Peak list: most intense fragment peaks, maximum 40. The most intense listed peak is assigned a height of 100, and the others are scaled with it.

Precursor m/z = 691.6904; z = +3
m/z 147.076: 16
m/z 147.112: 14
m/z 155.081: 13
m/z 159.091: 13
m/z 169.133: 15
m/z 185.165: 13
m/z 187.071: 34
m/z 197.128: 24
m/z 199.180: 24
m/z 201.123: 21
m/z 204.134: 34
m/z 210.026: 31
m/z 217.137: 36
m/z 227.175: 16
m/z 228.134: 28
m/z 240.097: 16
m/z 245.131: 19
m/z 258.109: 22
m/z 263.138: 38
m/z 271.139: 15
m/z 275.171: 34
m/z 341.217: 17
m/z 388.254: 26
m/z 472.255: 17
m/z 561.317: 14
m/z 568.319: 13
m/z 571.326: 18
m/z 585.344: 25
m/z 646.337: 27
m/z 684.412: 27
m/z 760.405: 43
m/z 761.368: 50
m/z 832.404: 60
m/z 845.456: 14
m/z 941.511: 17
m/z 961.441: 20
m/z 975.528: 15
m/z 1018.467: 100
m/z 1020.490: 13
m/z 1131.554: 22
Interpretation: MLLNLVEQLGEADEELAGK at M+1
Certainty: 90%
Could also be: none in contention
Modified residues: none
Molecular formula: C89H150N22O32S
Share of listed intensity explained: 69%
Protein: N-acylglucosamine 2-epimerase (RENBP, P51606)
Residues: 194-212
Taxon: Homo sapiens
Precursor neutral mass: 2072.049 Da (M+1 peak)
What each peak is:
m/z 147.076: 16 ?
m/z 147.112: 14 y1
m/z 155.081: 13 ?
m/z 159.091: 13 ?
m/z 169.133: 15 ?
m/z 185.165: 13 ?
m/z 187.071: 34 GE internal
m/z 197.128: 24 ?
m/z 199.180: 24 LL-28 internal
m/z 201.123: 21 ?
m/z 204.134: 34 y2
m/z 210.026: 31 ?
m/z 217.137: 36 a2
m/z 227.175: 16 LL internal
m/z 228.134: 28 LN internal
m/z 240.097: 16 EQ-18 internal
m/z 245.131: 19 b2
m/z 258.109: 22 EQ internal
m/z 263.138: 38 ?
m/z 271.139: 15 ?
m/z 275.171: 34 y3
m/z 341.217: 17 LLN internal
m/z 388.254: 26 y4
m/z 472.255: 17 b4
m/z 561.317: 14 ?
m/z 568.319: 13 b5-17
m/z 571.326: 18 ?
m/z 585.344: 25 b5
m/z 646.337: 27 y6
m/z 684.412: 27 b6
m/z 760.405: 43 ?
m/z 761.368: 50 y7
m/z 832.404: 60 y8
m/z 845.456: 14 ?
m/z 941.511: 17 b8
m/z 961.441: 20 y9
m/z 975.528: 15 ?
m/z 1018.467: 100 y10
m/z 1020.490: 13 ?
m/z 1131.554: 22 y11

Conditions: Species of origin: Homo sapiens. Experimental condition: material: lung tissue; clinical group: adjacent non-malignant lung tissue; method: nanoLC-MS/MS, Q Exactive Plus, data-dependent, label-free. Fragmentation technique: HCD.